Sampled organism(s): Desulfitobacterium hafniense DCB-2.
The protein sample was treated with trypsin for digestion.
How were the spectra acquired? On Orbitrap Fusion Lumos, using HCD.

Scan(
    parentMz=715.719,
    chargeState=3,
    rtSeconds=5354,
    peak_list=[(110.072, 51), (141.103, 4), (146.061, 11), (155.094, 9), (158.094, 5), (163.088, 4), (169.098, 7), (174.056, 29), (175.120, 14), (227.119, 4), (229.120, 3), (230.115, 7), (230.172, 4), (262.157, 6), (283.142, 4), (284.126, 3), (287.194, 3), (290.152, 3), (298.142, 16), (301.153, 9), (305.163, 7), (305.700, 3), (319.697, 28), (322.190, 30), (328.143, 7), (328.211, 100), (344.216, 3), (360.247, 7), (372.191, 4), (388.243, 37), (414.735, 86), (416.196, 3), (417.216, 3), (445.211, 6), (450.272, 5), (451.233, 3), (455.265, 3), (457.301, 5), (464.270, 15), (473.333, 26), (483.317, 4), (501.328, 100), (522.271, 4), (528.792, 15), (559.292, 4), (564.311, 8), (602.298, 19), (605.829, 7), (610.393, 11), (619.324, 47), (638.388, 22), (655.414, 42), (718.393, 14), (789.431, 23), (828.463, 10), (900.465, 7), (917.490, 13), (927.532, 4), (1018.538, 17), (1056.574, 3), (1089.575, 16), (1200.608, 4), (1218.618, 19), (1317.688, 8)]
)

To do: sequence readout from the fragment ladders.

Precursor m/z 715.719 at 3+ works out to 2144.135 Da neutral mass.

y series from the C-terminal end, starting value H2O + H+ (19.018):
y1 175.120: +156.102 = R
y2 322.190: +147.070 = F
y3 451.233: +129.043 = E
y4 522.271: +71.038 = A
y5 619.324: +97.053 = P
y6 718.393: +99.069 = V
y7 789.431: +71.038 = A
y8 917.490: +128.059 = Q
y9 1018.538: +101.048 = T
y10 1089.575: +71.037 = A
y11 1218.618: +129.043 = E
y12 1317.688: +99.070 = V
Last y -> MH+ (whole peptide): 827.45 = residues not identified by this step

Start at 1.007 (a proton) and follow the b series from the N-terminus:
b1 287.194: +286.187 = G with the terminal +229.16
b2 388.243: +101.049 = T
b3 501.328: +113.085 = L/I
b4 638.388: +137.060 = H
b5 828.463: +190.075 = W(+3.99)
b6 927.532: +99.069 = V
b7 1056.574: +129.042 = E

Match = (+229.16)-GTIHW(+3.99)VEATQAVPAEFR, mass (calc.) = 2144.122 Da. The masses do not tell L from I, so that choice is not read from the ladders.

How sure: 90%
Peak annotations: 110.072 [immonium H] | 141.103 [PA-CO internal] | 158.094 [y1-NH3] | 169.098 [PA internal] | 175.120 [y1] | 229.120 [VE internal] | 230.115 [TQ internal] | 230.172 [intact tag] | 262.157 [W(+3.99)V-CO internal] | 283.142 [ATQ-H2O internal] | 287.194 [b1] | 290.152 [W(+3.99)V internal] | 298.142 [PAE internal] | 301.153 [ATQ internal] | 305.163 [y2-NH3] | 319.697 [b4(2+)] | 322.190 [y2] | 328.143 [HW(+3.99) internal] | 360.247 [a2] | 372.191 [ATQA internal] | 388.243 [b2] | 414.735 [b5(2+)] | 445.211 [PAEF internal] | 451.233 [y3] | 455.265 [b6-H2O(2+)] | 464.270 [b6(2+)] | 473.333 [a3] | 483.317 [b3-H2O] | 501.328 [b3] | 522.271 [y4] | 528.792 [b7(2+)] | 564.311 [b8(2+)] | 602.298 [y5-NH3] | 605.829 [b9-H2O(2+)] | 610.393 [a4] | 619.324 [y5] | 638.388 [b4] | 718.393 [y6] | 789.431 [y7] | 828.463 [b5] | 900.465 [y8-NH3] | 917.490 [y8] | 927.532 [b6] | 1018.538 [y9] | 1056.574 [b7] | 1089.575 [y10] | 1200.608 [y11-H2O] | 1218.618 [y11] | 1317.688 [y12]